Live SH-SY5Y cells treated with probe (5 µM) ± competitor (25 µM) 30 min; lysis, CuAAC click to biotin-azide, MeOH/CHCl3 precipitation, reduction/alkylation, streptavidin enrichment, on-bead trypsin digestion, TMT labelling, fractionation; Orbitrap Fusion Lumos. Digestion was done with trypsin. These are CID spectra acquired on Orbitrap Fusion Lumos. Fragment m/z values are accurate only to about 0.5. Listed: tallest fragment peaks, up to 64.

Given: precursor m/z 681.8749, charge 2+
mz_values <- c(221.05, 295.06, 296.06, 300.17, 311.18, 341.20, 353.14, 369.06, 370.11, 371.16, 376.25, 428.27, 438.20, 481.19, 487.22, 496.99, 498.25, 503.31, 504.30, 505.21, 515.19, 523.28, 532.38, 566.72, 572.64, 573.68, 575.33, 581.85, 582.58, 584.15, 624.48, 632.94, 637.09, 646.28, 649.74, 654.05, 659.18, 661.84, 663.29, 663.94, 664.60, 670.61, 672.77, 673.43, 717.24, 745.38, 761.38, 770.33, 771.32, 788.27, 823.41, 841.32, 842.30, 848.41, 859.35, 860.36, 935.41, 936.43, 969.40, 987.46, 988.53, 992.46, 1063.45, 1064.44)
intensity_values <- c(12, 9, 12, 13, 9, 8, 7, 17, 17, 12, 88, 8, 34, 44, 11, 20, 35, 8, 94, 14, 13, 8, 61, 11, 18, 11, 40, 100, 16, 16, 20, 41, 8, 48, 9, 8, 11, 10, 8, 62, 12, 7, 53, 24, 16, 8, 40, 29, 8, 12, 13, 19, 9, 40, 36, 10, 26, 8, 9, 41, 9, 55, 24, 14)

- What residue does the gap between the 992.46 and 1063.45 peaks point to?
  That is a gap of 70.99, so it matches alanine (A) (residue mass 71.04).

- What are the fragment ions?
  376.25 → y1
504.30 → y2
575.33 → y3
646.28 → y4
761.38 → y5
848.41 → y6
935.41 → y7
992.46 → y8
496.99 → y8(2+)
1063.45 → y9
532.38 → y9(2+)
581.85 → y10(2+)
300.17 → b3
371.16 → b4
428.27 → b5
515.19 → b6
717.24 → b8
788.27 → b9
859.35 → b10
987.46 → b11
353.14 → b4-H2O
584.15 → b7-H2O
770.33 → b9-H2O
841.32 → b10-H2O
969.40 → b11-H2O
487.22 → y2-NH3 or a6
672.77 → p-H2O(2+)
505.21 → y2+i
771.32 → b9-H2O+i
842.30 → b10-H2O+i
860.36 → b10+i
936.43 → y7+i
988.53 → b11+i
1064.44 → y9+i

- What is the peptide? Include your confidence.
  TVVAGSSDAAQK(+229.16) (99%)

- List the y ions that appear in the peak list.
  y1, y2, y3, y4, y5, y6, y7, y8, y9 and y10.

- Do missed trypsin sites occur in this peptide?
  No.

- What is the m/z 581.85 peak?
  The ion at m/z 581.85 is y10(2+), corresponding to the last 10 residues (VAGSSDAAQK), charge 2+.